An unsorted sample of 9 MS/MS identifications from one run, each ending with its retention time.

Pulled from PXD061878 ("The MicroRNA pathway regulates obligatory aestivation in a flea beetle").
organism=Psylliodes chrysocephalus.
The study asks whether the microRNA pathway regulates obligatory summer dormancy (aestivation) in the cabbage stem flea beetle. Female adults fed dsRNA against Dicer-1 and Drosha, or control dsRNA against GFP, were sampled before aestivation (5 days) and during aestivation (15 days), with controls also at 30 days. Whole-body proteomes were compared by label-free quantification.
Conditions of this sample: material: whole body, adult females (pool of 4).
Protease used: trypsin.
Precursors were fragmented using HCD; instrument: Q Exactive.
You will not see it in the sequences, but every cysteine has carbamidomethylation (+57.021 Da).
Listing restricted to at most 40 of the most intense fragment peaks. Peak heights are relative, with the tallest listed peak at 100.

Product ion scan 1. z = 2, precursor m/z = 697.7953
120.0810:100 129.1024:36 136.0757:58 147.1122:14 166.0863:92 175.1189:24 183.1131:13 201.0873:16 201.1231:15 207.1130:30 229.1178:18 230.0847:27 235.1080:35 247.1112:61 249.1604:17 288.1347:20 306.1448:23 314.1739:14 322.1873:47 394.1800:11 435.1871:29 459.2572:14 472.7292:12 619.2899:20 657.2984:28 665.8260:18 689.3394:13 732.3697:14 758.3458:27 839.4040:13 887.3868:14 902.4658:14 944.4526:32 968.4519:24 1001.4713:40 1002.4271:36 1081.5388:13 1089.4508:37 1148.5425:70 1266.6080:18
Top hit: ASFSDETGYDFR
Estimated probability: 99%
Fragment annotation: 175.1189: y(1); 322.1873: y(2); 657.2984: y(5); 758.3458: y(6); 887.3868: y(7); 1089.4508: y(9); 306.1448: b(3); 288.1347: b(3)-18; 120.0810: F immonium; 136.0757: Y immonium
Recorded at 37.2 min

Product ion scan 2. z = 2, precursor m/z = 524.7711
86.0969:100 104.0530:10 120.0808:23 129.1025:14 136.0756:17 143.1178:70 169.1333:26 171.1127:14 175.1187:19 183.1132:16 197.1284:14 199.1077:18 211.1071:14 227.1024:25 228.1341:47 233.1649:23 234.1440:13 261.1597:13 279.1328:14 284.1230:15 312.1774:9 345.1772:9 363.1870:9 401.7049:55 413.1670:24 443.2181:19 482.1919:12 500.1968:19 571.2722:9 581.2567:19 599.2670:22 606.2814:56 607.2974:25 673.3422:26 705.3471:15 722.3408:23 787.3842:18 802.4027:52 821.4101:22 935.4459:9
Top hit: LNVDMIESK
Estimated probability: 99%
Fragment annotation: 234.1440: y(2); 363.1870: y(3); 722.3408: y(6); 821.4101: y(7); 935.4459: y(8); 228.1341: b(2); 129.1025: y(1)-18; 345.1772: y(3)-18; 211.1071: b(2)-17; 86.0969: L/I immonium; 104.0530: M immonium
Likely co-fragmented peptide: GLPEGESVPVYMHR, charge 3, m/z 524.26; its peaks: 171.1127: b(2); 175.1187: y(1); 312.1774: y(2); 443.2181: y(3); 606.2814: y(4); 705.3471: y(5); 802.4027: y(6)
Recorded at 32.4 min

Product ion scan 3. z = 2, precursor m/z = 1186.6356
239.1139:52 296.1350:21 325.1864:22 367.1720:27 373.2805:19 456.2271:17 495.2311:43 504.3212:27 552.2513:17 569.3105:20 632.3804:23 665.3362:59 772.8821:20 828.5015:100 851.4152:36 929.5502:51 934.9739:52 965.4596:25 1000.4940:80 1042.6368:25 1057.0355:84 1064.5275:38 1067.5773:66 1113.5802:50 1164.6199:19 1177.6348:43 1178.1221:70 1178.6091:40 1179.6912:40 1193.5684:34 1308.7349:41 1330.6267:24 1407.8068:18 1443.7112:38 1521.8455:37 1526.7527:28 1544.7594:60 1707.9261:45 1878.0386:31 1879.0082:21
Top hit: THGAQGLWNVEHLTPVQMLLK
Estimated probability: 99%
Fragment annotation: 373.2805: y(3); 504.3212: y(4); 632.3804: y(5); 828.5015: y(7); 929.5502: y(8); 1042.6368: y(9); 1179.6912: y(10); 1308.7349: y(11); 1407.8068: y(12); 1521.8455: y(13); 1707.9261: y(14); 1878.0386: y(16); 1067.5773: y(19)(2+); 239.1139: b(2); 296.1350: b(3); 367.1720: b(4); 495.2311: b(5); 552.2513: b(6); 665.3362: b(7); 851.4152: b(8); 965.4596: b(9); 1064.5275: b(10); 1193.5684: b(11); 1330.6267: b(12); 1443.7112: b(13); 1544.7594: b(14); 772.8821: b(14)(2+); 934.9739: b(17)(2+); 1000.4940: b(18)(2+); 1057.0355: b(19)(2+); 1113.5802: b(20)(2+); 1526.7527: b(14)-18; 1177.6348: p-18(2+); 1178.1221: p-17(2+); 325.1864: internal PVQ; 456.2271: internal PVQM; 569.3105: internal PVQML
Recorded at 59.6 min

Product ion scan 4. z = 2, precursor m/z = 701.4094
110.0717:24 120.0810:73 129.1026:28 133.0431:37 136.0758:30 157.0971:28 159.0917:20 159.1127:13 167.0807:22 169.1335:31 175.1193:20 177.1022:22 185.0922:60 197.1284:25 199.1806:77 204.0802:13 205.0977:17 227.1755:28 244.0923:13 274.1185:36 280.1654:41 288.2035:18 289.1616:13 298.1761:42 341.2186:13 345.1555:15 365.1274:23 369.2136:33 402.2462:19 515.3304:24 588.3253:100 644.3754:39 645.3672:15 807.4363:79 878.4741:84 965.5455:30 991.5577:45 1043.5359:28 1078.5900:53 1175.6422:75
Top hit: LLPSLAYEILNR
Estimated probability: 99%
Fragment annotation: 175.1193: y(1); 289.1616: y(2); 402.2462: y(3); 515.3304: y(4); 644.3754: y(5); 807.4363: y(6); 878.4741: y(7); 991.5577: y(8); 1078.5900: y(9); 1175.6422: y(10); 588.3253: y(10)(2+); 227.1755: b(2); 199.1806: a(2); 157.0971: internal PS-28; 167.0807: internal PS-18; 185.0922: internal PS; 280.1654: internal LPS-18; 298.1761: internal LPS; 341.2186: internal ILN; 369.2136: internal PSLA; 136.0758: Y immonium
Recorded at 69.8 min

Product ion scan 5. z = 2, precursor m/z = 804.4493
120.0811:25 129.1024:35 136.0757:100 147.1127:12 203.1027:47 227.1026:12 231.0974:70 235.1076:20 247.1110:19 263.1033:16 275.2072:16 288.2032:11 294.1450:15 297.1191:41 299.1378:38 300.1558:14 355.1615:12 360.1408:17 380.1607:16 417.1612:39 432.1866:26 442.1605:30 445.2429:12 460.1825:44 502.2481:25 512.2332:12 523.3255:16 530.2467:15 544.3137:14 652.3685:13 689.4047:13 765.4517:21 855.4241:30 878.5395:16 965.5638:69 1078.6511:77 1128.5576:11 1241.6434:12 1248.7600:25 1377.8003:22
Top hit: TEEGILSILETFKK
Estimated probability: 99%
Fragment annotation: 147.1127: y(1); 275.2072: y(2); 523.3255: y(4); 652.3685: y(5); 765.4517: y(6); 878.5395: y(7); 965.5638: y(8); 1078.6511: y(9); 1248.7600: y(11); 1377.8003: y(12); 689.4047: y(12)(2+); 231.0974: b(2); 360.1408: b(3); 417.1612: b(4); 530.2467: b(5); 129.1024: y(1)-18; 512.2332: b(5)-18; 203.1027: a(2); 502.2481: a(5); 300.1558: internal EGI; 120.0811: F immonium
Recorded at 69.2 min

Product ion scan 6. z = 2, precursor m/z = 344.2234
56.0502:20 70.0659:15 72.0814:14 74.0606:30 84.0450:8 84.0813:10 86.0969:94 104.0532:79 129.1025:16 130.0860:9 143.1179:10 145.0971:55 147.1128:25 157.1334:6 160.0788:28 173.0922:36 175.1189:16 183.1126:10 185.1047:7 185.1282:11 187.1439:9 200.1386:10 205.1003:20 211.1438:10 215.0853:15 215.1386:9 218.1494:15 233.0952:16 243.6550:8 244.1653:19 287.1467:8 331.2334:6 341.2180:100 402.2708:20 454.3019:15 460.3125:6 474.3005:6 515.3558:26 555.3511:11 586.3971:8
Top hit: TAIALAK
Estimated probability: 99%
Fragment annotation: 147.1128: y(1); 218.1494: y(2); 331.2334: y(3); 402.2708: y(4); 515.3558: y(5); 586.3971: y(6); 173.0922: b(2); 129.1025: y(1)-18; 130.0860: y(1)-17; 200.1386: y(2)-18; 74.0606: a(1); 145.0971: a(2); 84.0813: K-17 immonium; 86.0969: L/I immonium
Recorded at 19.0 min

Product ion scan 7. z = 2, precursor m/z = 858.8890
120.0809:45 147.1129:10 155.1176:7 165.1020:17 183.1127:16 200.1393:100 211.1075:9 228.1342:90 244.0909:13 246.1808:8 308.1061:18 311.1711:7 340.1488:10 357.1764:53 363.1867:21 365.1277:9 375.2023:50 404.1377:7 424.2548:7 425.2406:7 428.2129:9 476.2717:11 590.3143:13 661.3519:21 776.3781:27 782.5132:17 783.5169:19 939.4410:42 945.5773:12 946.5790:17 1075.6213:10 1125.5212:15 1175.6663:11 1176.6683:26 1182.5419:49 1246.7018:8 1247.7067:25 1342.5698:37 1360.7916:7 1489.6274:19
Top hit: NLFCGWYDANLSEK
Estimated probability: 99%
Fragment annotation: 147.1129: y(1); 363.1867: y(3); 476.2717: y(4); 590.3143: y(5); 661.3519: y(6); 776.3781: y(7); 939.4410: y(8); 1125.5212: y(9); 1182.5419: y(10); 1342.5698: y(11); 228.1342: b(2); 375.2023: b(3); 211.1075: b(2)-17; 200.1393: a(2); 308.1061: internal FC; 365.1277: internal FCG; 404.1377: internal CGW; 120.0809: F immonium
Recorded at 61.4 min

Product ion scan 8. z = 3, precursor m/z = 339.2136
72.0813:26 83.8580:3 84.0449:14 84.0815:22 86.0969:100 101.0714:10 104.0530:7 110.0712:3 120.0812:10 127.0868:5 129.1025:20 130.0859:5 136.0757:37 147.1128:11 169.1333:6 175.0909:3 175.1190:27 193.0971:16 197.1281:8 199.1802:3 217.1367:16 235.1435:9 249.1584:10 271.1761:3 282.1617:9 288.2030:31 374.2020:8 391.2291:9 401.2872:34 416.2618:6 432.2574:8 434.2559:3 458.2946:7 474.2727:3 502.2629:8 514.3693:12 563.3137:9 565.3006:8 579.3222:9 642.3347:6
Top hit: KSSAQIILR
Estimated probability: 99%
Fragment annotation: 175.1190: y(1); 288.2030: y(2); 401.2872: y(3); 514.3693: y(4); 374.2020: b(4); 502.2629: b(5); 271.1761: y(2)-17; 84.0449: Q-17 immonium; 84.0815: K-17 immonium; 86.0969: L/I immonium; 101.0714: Q immonium
Recorded at 18.3 min

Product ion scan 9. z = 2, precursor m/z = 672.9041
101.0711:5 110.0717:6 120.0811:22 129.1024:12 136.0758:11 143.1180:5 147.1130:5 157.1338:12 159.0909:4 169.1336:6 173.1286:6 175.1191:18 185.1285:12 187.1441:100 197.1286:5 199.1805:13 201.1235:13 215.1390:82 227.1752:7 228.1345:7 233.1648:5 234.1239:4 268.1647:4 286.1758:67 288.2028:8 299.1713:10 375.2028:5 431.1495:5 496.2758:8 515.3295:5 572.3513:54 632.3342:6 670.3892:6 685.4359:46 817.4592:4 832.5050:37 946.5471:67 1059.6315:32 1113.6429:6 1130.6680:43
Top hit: TLALNFIGNIIR
Estimated probability: 99%
Fragment annotation: 175.1191: y(1); 288.2028: y(2); 515.3295: y(4); 572.3513: y(5); 685.4359: y(6); 832.5050: y(7); 946.5471: y(8); 1059.6315: y(9); 1130.6680: y(10); 215.1390: b(2); 286.1758: b(3); 1113.6429: y(10)-17; 197.1286: b(2)-18; 268.1647: b(3)-18; 496.2758: b(5)-17; 187.1441: a(2); 157.1338: internal LA-28; 185.1285: internal LA; 199.1805: internal II-28; 227.1752: internal II; 228.1345: internal LN; 299.1713: internal ALN; 375.2028: internal LNF; 120.0811: F immonium
Recorded at 75.2 min